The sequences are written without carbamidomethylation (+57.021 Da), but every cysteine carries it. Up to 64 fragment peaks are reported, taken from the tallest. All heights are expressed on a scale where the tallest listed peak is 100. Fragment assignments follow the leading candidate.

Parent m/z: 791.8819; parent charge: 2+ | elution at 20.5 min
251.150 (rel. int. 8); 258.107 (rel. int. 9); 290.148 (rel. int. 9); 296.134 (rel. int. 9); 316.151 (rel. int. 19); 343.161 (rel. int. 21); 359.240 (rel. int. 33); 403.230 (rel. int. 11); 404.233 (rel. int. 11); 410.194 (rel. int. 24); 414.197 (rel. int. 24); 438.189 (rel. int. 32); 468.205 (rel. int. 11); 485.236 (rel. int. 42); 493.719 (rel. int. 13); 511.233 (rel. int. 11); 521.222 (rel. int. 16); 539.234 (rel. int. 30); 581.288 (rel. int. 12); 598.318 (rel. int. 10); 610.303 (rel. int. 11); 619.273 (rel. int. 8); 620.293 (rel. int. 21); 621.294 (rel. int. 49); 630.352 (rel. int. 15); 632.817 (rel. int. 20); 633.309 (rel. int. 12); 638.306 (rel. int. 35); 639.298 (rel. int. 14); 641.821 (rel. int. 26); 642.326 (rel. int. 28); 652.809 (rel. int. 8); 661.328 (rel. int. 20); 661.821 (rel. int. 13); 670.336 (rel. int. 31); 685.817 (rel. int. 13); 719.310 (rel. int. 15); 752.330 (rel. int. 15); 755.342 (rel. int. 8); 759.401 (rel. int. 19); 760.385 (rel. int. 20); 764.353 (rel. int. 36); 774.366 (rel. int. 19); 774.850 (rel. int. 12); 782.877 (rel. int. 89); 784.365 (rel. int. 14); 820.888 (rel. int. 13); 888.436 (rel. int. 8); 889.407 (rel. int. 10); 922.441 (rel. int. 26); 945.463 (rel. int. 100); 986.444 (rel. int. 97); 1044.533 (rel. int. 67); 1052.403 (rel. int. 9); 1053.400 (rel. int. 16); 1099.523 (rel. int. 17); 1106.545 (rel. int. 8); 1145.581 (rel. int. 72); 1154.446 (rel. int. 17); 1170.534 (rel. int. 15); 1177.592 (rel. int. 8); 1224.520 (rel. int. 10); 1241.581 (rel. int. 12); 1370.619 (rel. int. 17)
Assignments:
- 359.240: y3 +ALR
- 630.352: y6 +GVD
- 759.401: y7 +E
- 888.436: y8 +E
- 945.463: y9 +G
- 1044.533: y10 +V
- 1145.581: y11 +T
- 641.821: y12++ +H
- 670.336: y13++ +G
- 438.189: b4
- 539.234: b5 +T
- 638.306: b6 +V
- 1224.520: b12
- 632.817: y12-H2O++
- 633.309: y12-NH3++
- 661.328: y13-H2O++
- 661.821: y13-NH3++
- 521.222: b5-H2O
- 620.293: b6-H2O
- 468.205: b9-H2O++
- 410.194: a4
- 782.877: parent-H2O++
- 296.134: int(GHT)
- 343.161: int(GVDA)
- 642.326: y12++ iso1
Candidate peptides:
* GWGHTVGEEGVDALR (99%)
Modifications: none | Calculated mass: 1581.7536 Da | Mass error: -2.7 ppm | Cleavages seen: 9 of 14 | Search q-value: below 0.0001 | Protein match: Transporter (MXAN_6976, Q1CWY2) | Protein positions: 21-35 | Measured neutral mass: 1581.749 Da | Residues the ladder does not order: G1-W2, G10-D12, A13-R15

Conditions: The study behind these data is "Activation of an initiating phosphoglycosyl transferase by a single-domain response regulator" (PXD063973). Material from Myxococcus xanthus DK 1622 was analysed. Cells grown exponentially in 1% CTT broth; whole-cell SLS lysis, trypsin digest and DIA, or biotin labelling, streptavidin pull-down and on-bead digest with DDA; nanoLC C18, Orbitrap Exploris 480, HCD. The sample: strain: DK1622 background; material: cells. The protease used was trypsin. Spectra were recorded on Orbitrap Exploris 480 using HCD fragmentation.